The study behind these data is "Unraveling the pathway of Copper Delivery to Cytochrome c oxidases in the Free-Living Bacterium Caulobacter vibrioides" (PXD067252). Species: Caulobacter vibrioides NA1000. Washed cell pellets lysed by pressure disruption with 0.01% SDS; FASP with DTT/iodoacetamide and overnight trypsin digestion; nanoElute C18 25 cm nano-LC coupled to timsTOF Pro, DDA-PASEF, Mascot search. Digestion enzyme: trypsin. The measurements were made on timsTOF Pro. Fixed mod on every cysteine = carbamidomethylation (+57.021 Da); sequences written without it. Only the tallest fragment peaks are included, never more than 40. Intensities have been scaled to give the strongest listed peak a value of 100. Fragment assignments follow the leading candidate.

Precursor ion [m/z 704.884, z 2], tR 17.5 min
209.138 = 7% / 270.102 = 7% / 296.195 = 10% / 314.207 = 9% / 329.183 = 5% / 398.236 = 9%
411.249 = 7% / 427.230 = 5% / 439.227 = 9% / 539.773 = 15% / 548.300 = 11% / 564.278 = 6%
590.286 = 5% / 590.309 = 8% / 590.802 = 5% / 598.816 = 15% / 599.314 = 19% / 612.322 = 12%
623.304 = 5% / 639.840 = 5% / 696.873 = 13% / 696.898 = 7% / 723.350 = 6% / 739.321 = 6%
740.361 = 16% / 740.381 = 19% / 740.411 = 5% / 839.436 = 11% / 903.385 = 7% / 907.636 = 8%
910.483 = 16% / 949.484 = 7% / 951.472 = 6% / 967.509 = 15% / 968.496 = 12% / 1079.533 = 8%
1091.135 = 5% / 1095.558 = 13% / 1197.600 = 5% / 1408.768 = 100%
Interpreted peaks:
296.195	b_3-H2O
314.207	b_3
329.183	internal VTQ
411.249	y_3
539.773	y_10-NH3 2+
590.286	y_11-NH3 2+
598.816	y_11 2+
599.314	y_11 2+ isotope
612.322	y_5
639.840	y_12-NH3 2+
723.350	y_6-NH3
740.381	y_6
839.436	y_7
910.483	y_8
949.484	y_9-H2O
967.509	y_9
1095.558	y_10
1408.768	prec
ID: LVTQGAVQSNHVR
Conf.: very strong, 99%
Mods: none
Calculated mass: 1407.7583 Da
Share of listed intensity explained: 63%
Protein match: D-cysteine desulfhydrase (CCNA_02112, A0A0H3CB47)
Peptide ends: one end was not made by the enzyme
Stretches of unproven order: L1-V2, S9-N10, H11-R13